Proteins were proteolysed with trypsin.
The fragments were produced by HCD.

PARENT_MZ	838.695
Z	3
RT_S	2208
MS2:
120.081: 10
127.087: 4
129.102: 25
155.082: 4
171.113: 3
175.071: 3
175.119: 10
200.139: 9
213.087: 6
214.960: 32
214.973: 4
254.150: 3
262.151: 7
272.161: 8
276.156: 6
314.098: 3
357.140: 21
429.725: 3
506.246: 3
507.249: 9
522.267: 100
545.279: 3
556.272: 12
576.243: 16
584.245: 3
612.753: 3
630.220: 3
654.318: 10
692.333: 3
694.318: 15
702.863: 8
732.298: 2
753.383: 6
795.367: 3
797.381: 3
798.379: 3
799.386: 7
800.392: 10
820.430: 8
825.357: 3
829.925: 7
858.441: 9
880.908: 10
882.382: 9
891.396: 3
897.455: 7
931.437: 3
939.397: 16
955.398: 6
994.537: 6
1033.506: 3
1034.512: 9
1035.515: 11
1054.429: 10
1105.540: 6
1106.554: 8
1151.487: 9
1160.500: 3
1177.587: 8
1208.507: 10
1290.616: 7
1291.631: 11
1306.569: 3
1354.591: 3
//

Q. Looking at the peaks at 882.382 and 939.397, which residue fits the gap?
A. gap=57.015; residue=glycine (G); residue mass=57.021

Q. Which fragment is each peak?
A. y1+ 175.119, y2+ 262.151, y4+ 522.267, y6+ 694.318, y7+ 825.357, y8+ 882.382, y9+ 939.397, y10+ 1054.429, y11+ 1151.487, y11++ 576.243, y12+ 1208.507, b2+ 200.139, b6+ 556.272, b8+ 800.392, b13+ 1306.569, y15-NH3++ 732.298, b12-H2O+ 1160.500, PG-CO internal 127.087, PG internal 155.082, SS internal 175.071, DP internal 213.087, PGSD internal 357.140, immonium F 120.081

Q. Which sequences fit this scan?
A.
1. KAPGSDPFM(+15.99)SSGQGPN(+0.98)GGMGDPYSR: 98%

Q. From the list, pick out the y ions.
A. y1, y2, y4, y6, y7, y8, y9, y10, y11 and y12.

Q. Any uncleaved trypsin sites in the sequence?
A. Missed cleavage count: 1; located after K1.

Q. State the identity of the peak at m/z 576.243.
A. The signal at m/z 576.243 corresponds to y11++, namely the last 11 residues (PNGGMGDPYSR), charge 2+.

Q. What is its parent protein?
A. AT-rich interactive domain-containing protein 1A (ARID1A, O14497, Homo sapiens), residues 1238 to 1262.